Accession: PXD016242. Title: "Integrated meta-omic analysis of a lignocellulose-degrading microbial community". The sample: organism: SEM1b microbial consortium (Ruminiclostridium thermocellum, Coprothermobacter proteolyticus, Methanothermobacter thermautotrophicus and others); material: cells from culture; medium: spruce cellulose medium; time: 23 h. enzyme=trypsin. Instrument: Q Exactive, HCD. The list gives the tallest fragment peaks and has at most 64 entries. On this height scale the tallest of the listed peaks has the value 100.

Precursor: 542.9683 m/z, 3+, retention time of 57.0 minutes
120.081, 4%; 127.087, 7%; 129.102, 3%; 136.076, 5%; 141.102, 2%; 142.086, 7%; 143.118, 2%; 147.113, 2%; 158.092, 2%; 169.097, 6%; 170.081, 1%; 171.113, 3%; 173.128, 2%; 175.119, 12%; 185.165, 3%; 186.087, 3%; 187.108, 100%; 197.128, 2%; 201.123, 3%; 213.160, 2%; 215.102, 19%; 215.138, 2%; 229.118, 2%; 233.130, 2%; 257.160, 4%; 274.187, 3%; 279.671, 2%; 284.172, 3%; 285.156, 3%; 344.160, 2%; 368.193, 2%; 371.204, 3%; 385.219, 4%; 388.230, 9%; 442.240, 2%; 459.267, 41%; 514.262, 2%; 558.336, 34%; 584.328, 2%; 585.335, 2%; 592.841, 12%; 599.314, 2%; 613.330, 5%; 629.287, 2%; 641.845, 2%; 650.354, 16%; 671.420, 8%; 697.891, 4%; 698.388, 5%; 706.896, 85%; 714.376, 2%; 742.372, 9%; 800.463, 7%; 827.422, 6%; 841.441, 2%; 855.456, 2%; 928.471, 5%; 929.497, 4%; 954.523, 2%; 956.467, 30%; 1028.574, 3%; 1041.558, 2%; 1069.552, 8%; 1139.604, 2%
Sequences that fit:
- DVLDRVEEIVANVR, probability 99%
Formula: C69H119N21O24; Calculated mass: 1625.8737 Da; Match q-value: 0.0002; Protein match: Histidinol dehydrogenase (hisD, A3DJF1); Protein positions: 29-42; Protein's organism: Acetivibrio thermocellus; Order taken from the database: D1-V2
Fragment matches: 143.118 is internal VA-CO, 158.092 is y1-NH3, 171.113 is internal VA, 175.119 is y1, 185.165 is internal VL-CO, 186.087 is internal AN, 187.108 is a2, 201.123 is internal LD-CO, 213.160 is internal VL, 215.102 is b2, 229.118 is internal LD, 257.160 is y2-NH3, 274.187 is y2, 279.671 is y5²⁺, 285.156 is internal VAN, 371.204 is y3-NH3, 385.219 is internal LDR, 388.230 is y3, 442.240 is y4-NH3, 459.267 is y4, 514.262 is internal RVEE, 558.336 is y5, 584.328 is y10-NH3²⁺, 592.841 is y10²⁺, 599.314 is b5, 641.845 is y11-NH3²⁺, 650.354 is y11²⁺, 671.420 is y6, 697.891 is y12-H2O²⁺, 698.388 is b6, 706.896 is y12²⁺, 800.463 is y7, 827.422 is b7, 928.471 is a8, 929.497 is y8, 956.467 is b8, 1028.574 is y9, 1041.558 is a9, 1069.552 is b9